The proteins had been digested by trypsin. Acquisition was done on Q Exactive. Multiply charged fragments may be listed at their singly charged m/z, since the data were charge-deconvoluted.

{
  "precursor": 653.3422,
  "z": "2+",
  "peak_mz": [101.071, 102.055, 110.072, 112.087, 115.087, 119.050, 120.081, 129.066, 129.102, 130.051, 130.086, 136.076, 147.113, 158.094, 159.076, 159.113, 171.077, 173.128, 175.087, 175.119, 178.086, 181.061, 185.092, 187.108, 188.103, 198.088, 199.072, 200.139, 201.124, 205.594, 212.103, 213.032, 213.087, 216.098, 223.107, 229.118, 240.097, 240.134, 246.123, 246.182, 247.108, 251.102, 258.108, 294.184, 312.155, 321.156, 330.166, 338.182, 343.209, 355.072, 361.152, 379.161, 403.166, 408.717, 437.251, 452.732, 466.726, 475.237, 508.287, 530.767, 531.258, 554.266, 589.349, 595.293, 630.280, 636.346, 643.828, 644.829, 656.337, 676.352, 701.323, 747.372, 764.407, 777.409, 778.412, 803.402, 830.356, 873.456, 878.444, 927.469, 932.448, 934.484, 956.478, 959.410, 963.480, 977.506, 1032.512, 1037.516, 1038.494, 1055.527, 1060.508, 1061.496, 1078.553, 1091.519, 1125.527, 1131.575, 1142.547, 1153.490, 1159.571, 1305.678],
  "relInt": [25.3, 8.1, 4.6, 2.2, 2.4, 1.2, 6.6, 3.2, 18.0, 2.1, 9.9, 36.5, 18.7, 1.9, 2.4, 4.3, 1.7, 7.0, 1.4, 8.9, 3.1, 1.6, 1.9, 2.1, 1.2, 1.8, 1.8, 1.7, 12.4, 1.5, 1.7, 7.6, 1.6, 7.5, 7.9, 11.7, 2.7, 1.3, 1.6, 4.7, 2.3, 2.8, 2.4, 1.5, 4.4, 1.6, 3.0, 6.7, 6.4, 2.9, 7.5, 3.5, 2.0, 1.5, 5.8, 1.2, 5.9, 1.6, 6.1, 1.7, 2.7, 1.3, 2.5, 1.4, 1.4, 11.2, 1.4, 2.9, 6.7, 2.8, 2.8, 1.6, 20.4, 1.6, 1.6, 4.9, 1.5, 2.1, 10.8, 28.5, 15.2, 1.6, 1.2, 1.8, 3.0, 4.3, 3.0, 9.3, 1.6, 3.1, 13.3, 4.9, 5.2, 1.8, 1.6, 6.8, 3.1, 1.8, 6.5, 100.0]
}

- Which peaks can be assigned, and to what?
  p at 1305.68, imm Q at 101.07, y1 at 147.11, y1-H2O at 129.10, b8 at 932.45, b9 at 1060.51, y1-NH3 at 130.09, imm E at 102.06, a10 at 1131.58, b6 at 656.34, imm F at 120.08, b10 at 1159.57, b3 at 343.21, b8^2 at 466.73, b7 at 803.40, y2 at 246.18, a2 at 159.11, b10-NH3 at 1142.55, a9 at 1032.51, y8 at 963.48, p-NH3^2 at 644.83, imm R-NH3 at 112.09, b2 at 187.11

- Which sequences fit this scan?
  SVRPSEFEQVK, 99%

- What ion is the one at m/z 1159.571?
  Peak m/z 1159.571 -> b10: the first 10 residues (SVRPSEFEQV), charge 1+.